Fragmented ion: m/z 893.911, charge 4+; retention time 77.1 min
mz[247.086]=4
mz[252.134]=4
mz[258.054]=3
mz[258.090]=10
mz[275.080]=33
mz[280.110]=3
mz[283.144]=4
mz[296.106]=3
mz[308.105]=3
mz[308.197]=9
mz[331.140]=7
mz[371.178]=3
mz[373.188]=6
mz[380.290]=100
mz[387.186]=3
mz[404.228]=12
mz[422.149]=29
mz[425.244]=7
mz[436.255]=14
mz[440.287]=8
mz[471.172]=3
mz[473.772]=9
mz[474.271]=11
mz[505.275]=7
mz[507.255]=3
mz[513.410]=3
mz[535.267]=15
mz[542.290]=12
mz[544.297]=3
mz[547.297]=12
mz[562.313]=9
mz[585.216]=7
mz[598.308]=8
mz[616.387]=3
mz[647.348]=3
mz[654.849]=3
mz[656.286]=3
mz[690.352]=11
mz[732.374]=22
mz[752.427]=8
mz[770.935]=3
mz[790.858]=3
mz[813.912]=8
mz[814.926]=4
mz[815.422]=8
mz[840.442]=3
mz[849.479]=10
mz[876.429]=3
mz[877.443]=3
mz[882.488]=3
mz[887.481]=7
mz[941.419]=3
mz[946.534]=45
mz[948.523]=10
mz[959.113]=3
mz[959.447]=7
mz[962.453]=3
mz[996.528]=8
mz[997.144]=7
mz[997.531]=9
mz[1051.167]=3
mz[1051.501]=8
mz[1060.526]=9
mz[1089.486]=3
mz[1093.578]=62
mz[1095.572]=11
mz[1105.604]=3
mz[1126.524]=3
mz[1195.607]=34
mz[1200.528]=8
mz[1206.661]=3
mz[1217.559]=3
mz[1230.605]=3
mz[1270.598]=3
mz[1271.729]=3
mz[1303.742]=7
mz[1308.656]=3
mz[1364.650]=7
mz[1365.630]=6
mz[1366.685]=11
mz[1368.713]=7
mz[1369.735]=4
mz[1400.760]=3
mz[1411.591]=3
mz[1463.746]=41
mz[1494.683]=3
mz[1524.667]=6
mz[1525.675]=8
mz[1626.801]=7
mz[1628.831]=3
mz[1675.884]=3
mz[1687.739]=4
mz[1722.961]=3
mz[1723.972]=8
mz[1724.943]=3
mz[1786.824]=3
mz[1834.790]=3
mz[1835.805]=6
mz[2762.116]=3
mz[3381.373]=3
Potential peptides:
* NC[+57.0215]FYLSNARPDNWFC[+57.0215]YPC[+57.0215]IPNHELVWAK as its M+1 isotope (fairly high, 85%)
Theoretical neutral mass: 3570.6060 Da
Backbone bonds with an ion: 14 of 27
Protein: Zinc finger MYND domain-containing protein 11 (ZMYND11, Q15326)
Species: Homo sapiens
Order taken from the database: N1-C2, L5-R9, P10-F14, H22-E23, L24-V25, W26-K28
Fragment assignments: y9 (1093.58); y12 (1463.75); b2 (275.08); b3 (422.15); y12++ (732.37); y3 (404.23); y9++ (547.30); y11 (1366.69); int PNHELV (690.35); y8 M+1 (997.53); y8 (996.53); y16-H2O++ (1051.50); y13++ (813.91); y13 (1626.80); b4 (585.22); a2 (247.09); b9 (1126.52); int C[+57.0215]FY (471.17); y5 (616.39); b2-NH3 (258.05); y10 (1206.66); y14 (1786.82); y7 (882.49)

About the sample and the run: The sample was prepared from Homo sapiens. Conditions of this sample: strain: U2OS; treatment: untreated; time: 0 h; extract: His10-SUMO-2 conjugate purification (denaturing). The peptides result from digestion with trypsin. MS2 fragmentation method: HCD.